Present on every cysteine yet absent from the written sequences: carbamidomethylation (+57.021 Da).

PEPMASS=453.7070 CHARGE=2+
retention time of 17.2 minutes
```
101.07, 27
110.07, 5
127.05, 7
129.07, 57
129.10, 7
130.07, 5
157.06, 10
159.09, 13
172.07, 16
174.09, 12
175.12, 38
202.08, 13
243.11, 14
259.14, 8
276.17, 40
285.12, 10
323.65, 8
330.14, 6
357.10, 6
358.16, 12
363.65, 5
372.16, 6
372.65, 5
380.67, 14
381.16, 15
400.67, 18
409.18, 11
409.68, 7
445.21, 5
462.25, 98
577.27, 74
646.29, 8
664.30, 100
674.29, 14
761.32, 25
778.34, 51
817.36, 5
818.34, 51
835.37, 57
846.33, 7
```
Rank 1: AGNSDWTR, probability 0.99
Calculated mass: 905.3991 Da; Mass error: +0.3 ppm; Share of listed intensity explained: 86%; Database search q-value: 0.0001; From protein: PsbP C-terminal domain-containing protein (AXG93_1823s1040, A0A176VY28); Protein positions: 291-298; Protein's organism: Marchantia polymorpha; Neutral mass: 905.399 Da; Order not shown by the fragments: none
Annotated peaks: 101.07 = a2, 129.07 = b2, 159.09 = imm(W), 172.07 = internal-GN, 174.09 = internal-NS-CO, 175.12 = y1, 202.08 = internal-NS, 243.11 = b3, 259.14 = y2-NH3, 276.17 = y2, 323.65 = y5-H2O²⁺, 330.14 = b4, 380.67 = y6-H2O²⁺, 381.16 = y6-NH3²⁺, 409.18 = y7-H2O²⁺, 409.68 = y7-NH3²⁺, 462.25 = y3, 577.27 = y4, 646.29 = y5-H2O, 664.30 = y5, 761.32 = y6-NH3, 778.34 = y6, 817.36 = y7-H2O, 818.34 = y7-NH3, 835.37 = y7

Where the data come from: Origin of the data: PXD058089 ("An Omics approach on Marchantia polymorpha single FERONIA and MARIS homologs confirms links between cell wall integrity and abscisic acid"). Taxon: Marchantia polymorpha. Recorded for this sample: run type: fraction series; material: thallus with rhizoids; pooled conditions: Tak-1, Tak-2, Mpfer-1, Mpmri-1; extract: strong cation exchange fractionation; fraction: SCX fraction 7. Protease: trypsin. Precursors were fragmented using HCD; instrument: Q Exactive Plus.